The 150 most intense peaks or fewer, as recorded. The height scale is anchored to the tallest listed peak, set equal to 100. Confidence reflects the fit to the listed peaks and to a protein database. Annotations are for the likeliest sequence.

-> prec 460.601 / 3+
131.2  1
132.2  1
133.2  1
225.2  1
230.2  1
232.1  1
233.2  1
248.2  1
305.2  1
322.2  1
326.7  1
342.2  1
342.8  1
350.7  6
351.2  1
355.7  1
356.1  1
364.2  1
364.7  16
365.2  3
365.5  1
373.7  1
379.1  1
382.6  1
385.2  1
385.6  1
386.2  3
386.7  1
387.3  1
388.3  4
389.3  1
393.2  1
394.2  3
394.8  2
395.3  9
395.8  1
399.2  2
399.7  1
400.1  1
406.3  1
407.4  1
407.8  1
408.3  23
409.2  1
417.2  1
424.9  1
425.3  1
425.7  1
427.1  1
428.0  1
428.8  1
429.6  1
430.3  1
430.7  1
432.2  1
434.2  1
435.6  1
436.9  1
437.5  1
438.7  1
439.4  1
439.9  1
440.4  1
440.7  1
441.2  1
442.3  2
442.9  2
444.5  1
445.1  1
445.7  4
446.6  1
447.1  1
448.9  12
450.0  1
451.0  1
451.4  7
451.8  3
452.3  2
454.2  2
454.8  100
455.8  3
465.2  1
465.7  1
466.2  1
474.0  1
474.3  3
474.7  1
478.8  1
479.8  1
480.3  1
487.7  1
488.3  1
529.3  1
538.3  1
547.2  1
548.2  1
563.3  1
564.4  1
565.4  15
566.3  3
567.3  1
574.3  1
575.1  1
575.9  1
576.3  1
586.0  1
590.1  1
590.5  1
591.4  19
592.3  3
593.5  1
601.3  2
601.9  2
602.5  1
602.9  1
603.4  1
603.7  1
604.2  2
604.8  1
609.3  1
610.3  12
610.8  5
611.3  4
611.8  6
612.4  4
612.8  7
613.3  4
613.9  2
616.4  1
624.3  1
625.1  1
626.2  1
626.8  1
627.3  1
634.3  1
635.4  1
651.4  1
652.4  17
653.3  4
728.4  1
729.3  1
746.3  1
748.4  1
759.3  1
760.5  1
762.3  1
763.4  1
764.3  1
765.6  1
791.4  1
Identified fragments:
451.4	y1
565.4	y2
652.4	y3
395.3	y4++
591.4	b3
364.7	b4++
408.3	b5++
386.2	y4-H2O++
454.8	p-H2O+++
566.3	y2 isotope
592.3	b3 isotope
653.3	y3 isotope
Leading candidate: [+304.2071]-TGQHSNK[+304.2071] - very likely, 90%
Mods: a TMTpro tag on the N-terminus and a TMTpro tag on K7
Molecular formula: C46[13C]14H100N14[15N]4O18
Calculated monoisotopic mass: 1378.7814 Da
Share of listed intensity explained: 57%
Bond coverage: 4 of 6
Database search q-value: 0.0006

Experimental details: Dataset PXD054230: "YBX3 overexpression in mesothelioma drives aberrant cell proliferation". The sample originates from Homo sapiens. The study examines changes in RNA-binding proteins in malignant pleural mesothelioma using orthogonal organic phase separation (OOPS). Interfaces (RNA-bound proteins) and inputs (total proteome) of three patient-derived mesothelioma cell lines and healthy primary control cells grown under standard conditions were TMT-multiplexed and analysed, with each deposited result covering all cell lines. OOPS (AGPC phase partition) interfaces and inputs solubilised in RapiGest, reduced, alkylated, trypsin digested, TMTpro labelled, high-pH reverse-phase fractionated; nano-LC C18 on Orbitrap Eclipse, DDA with TMT MS2/MS3. Sample conditions: material: cultured cells; mixed conditions: mesothelioma patient-derived cell lines 7T, 8T, 13T and healthy primary control cells. Digestion: trypsin. Dissociation method: CID. The fragment scans are low resolution (about ±0.5 m/z).